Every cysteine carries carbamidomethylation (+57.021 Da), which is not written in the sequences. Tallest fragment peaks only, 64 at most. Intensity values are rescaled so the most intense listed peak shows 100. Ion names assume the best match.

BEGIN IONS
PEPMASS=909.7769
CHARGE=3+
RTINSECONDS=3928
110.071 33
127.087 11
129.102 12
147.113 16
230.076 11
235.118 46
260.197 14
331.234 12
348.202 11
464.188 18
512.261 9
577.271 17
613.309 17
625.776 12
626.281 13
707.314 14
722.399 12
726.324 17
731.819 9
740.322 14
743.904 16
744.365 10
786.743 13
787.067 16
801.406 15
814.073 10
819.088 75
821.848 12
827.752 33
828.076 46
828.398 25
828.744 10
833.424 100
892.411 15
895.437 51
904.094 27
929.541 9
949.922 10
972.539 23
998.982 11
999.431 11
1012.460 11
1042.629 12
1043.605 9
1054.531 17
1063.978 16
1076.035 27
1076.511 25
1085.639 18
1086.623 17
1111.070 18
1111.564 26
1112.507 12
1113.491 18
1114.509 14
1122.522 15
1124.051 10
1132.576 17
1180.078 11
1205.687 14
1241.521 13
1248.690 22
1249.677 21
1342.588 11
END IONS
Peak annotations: 147.113 (y1 +K), 260.197 (y2 +I), 331.234 (y3 +A), 972.539 (y8), 1085.639 (y9 +L), 1248.690 (y10 +Y), 743.904 (y12^2 +TH), 1076.035 (y17^2), 1132.576 (y18^2 +L), 833.424 (y20^3 +PH), 230.076 (b2 +ND), 464.188 (b4 +PH), 577.271 (b5 +L), 1241.521 (b10), 1342.588 (b11 +T), 740.322 (b12^2 +H), 821.848 (b13^2 +Y), 1063.978 (b17^2), 1113.491 (b18^2 +V), 129.102 (y1-18), 1124.051 (y18-17^2), 731.819 (b12-17^2), 904.094 (precursor-17^3), 348.202 (int. PHL), 110.071 (immonium H)
Rank 1: NDPHLCDFIETHYLNEQVK[+43.0058]AIK
Certainty: 80%
Alternative assignments: nothing close
Observed mass: 2726.309 Da

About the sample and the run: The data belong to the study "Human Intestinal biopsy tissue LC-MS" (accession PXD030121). Organism(s): Homo sapiens. The sample: material: colon biopsy tissue; clinical group: severe ulcerative colitis; treatment: none (no infliximab history). Proteolysis was carried out with trypsin. Spectra from Orbitrap Exploris 480, fragmentation method HCD.